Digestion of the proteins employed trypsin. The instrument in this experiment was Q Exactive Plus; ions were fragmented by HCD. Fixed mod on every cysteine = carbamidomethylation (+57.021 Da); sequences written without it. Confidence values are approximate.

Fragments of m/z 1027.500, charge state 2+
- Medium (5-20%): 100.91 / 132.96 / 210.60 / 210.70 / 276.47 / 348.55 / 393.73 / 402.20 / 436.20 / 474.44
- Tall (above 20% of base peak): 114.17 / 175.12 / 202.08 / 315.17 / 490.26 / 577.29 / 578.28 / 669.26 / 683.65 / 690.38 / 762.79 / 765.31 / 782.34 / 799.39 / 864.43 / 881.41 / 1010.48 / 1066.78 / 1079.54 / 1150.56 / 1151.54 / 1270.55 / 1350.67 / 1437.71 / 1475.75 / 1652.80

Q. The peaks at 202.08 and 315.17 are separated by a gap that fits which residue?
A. The match is leucine or isoleucine (L/I): gap 113.09, residue mass 113.08.

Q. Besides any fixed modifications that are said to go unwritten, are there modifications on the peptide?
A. None to report.

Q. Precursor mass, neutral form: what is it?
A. 2052.985 Da, where the mass equals 2 times (m/z − 1.00728).

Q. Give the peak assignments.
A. 175.12 -> y(1); 202.08 -> b(2); 315.17 -> b(3); 402.20 -> b(4); 490.26 -> y(4); 577.29 -> y(5); 690.38 -> y(6); 864.43 -> y(8); 1079.54 -> y(10); 1150.56 -> y(11); 1350.67 -> y(13); 1437.71 -> y(14); 1652.80 -> y(16)

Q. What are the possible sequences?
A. SNLSSQSSLASQSSISSLDR
How sure: 0.99

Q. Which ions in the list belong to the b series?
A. b2, b3 and b4.

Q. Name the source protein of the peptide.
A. Zeta toxin domain-containing protein (Mp_3g18830, A0AAF6B2B9), residues 576 to 595; it is shared, with other genes numbering 1.

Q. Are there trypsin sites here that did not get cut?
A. Zero missed sites.

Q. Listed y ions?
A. y1, y4, y5, y6, y8, y10, y11, y13, y14 and y16.